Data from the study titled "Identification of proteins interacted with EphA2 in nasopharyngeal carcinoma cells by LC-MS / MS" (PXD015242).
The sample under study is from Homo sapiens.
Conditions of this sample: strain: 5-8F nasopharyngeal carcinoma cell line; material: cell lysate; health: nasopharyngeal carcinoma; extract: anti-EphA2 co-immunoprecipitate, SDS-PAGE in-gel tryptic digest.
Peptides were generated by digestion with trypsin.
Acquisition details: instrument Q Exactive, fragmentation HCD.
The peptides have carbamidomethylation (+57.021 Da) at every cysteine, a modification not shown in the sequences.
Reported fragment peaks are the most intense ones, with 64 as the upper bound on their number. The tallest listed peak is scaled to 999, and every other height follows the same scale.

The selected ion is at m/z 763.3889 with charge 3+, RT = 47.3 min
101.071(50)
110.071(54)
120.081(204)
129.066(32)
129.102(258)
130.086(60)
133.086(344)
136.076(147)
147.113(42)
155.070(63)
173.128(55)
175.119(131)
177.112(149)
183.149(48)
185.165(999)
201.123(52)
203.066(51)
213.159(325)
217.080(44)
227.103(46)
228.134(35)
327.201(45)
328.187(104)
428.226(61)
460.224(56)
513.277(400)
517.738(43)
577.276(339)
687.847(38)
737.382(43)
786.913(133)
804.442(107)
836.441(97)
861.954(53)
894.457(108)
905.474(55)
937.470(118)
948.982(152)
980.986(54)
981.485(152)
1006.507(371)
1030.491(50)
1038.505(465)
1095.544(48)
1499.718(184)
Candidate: VIDSSDVVVQVLDARDPM(ox)GTR 99%
Modified residues: oxidation on M18 | Molecular formula: C95H162N28O35S | Monoisotopic mass: 2287.1478 Da | Mass error: -1.3 ppm | Share of listed intensity explained: 64% | Backbone bonds with an ion: 11 of 20 | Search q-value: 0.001 | Protein: Nucleolar GTP-binding protein 2 (GNL2, Q13823) | Organism: Homo sapiens | Precursor neutral mass: 2287.145 Da | Residues whose order the peaks leave open: V1-I2, S5-D6, Q10-L12, A14-D16, P17-T20
Fragment matches:
Q immonium	101.071
y1	175.119
a2	185.165
int. DS	203.066
b2	213.159
int. VQ	228.134
int. VVQ	327.201
b3	328.187
y8-CH4SO²⁺	428.226
y8²⁺	460.224
y5-CH4SO	513.277
y9²⁺	517.738
y5	577.276
y12²⁺	687.847
y13²⁺	737.382
y14²⁺	786.913
y15-CH4SO²⁺	804.442
y15²⁺	836.441
y17-CH4SO²⁺	905.474
y17²⁺	937.470
y18²⁺	980.986
y19-CH4SO²⁺	1006.507
y19²⁺	1038.505